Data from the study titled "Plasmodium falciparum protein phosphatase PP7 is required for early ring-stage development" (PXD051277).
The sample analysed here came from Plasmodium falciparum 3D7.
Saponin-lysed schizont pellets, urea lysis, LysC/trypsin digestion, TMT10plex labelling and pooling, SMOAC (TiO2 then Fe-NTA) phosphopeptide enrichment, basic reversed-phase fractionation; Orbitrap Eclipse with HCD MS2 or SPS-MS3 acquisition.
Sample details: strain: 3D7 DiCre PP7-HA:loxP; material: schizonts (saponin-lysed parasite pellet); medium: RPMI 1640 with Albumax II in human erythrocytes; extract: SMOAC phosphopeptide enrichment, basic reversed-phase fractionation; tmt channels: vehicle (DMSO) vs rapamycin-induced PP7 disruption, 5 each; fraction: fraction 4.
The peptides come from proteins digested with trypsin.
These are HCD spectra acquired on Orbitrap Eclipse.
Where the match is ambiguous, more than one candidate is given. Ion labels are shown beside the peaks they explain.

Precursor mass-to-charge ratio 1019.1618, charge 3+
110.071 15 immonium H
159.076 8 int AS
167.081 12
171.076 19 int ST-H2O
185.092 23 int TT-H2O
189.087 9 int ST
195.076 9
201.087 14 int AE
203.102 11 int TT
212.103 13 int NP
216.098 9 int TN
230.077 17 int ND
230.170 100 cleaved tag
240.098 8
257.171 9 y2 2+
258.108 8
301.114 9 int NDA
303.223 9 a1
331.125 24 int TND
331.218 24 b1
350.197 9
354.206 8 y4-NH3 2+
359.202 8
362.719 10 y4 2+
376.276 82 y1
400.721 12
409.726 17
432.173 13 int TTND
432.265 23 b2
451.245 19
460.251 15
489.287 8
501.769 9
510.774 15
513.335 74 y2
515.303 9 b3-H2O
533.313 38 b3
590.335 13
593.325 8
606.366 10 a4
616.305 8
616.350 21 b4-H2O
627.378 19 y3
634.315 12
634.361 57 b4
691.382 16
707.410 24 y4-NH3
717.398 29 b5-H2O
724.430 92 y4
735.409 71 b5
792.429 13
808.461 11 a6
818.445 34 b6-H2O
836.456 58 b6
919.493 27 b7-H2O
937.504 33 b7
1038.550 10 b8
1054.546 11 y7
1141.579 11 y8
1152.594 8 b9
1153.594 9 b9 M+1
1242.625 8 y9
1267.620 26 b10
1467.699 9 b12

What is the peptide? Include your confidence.
1) [TMT6plex]-TTTTTTTTNDAEASTSTSSENPNHK[TMT6plex] (confidence 99%)

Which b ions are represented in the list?
b1, b2, b3, b4, b5, b6, b7, b8, b9, b10 and b12.